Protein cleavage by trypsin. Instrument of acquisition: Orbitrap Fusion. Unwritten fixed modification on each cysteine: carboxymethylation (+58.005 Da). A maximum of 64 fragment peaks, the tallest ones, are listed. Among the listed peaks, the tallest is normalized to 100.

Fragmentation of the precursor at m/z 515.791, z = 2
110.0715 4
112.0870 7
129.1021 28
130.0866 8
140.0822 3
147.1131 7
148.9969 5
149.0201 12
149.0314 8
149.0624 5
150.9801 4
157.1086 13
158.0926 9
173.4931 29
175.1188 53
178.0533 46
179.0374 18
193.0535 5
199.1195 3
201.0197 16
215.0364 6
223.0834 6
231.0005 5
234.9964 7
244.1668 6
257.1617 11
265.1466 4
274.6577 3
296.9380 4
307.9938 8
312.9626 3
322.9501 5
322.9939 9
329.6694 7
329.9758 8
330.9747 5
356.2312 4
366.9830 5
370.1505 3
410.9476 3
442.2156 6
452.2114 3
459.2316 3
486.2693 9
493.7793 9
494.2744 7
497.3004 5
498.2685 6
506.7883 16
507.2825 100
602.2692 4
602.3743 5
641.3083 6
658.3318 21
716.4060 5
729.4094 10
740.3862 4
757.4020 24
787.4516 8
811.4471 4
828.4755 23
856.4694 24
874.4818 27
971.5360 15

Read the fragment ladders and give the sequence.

The precursor, m/z 515.791 with charge state 2+, has neutral mass 1029.567 Da.

Reading the y ions from the C-terminus, with water plus a proton (19.018) as the start:
y1 175.1188: +156.1010 = R
y 716.4060: +541.2872 = residues not identified by this step
y 787.4516: +71.0456 = A
y 874.4818: +87.0302 = S
Gap from the last y ion to MH+: 156.09 = R

b series, read from the N-terminus, beginning at a proton (1.007):
b 658.3318: +657.3245 = residues not identified by this step
b 757.4020: +99.0702 = V
b 856.4694: +99.0674 = V
MH+ - H2O - last b ion: 156.09 = R

From b 658.3318, y 716.4060 and the neutral mass: 343.16 = residues not identified by this step

Reading, N- to C-terminus: RSA(343.16 Da)VVR (unresolved stretches are given as masses).

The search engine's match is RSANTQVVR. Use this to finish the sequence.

The gap of 343.16 is NTQ, calculated 343.149.
Total: 1029.568 Da calculated, 1029.567 Da from the precursor.

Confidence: 99%
Matched peaks: imm R-NH3 (112.0870); y1-H2O (157.1086); y1-NH3 (158.0926); y1 (175.1188); y2-NH3 (257.1617); b6^2 (329.6694); y3-NH3 (356.2312); precursor-H2O^2 (506.7883); precursor-NH3^2 (507.2825); b6-NH3 (641.3083); b6 (658.3318); y6 (716.4060); a7 (729.4094); b7 (757.4020); y7 (787.4516); a8 (828.4755); b8 (856.4694); y8 (874.4818)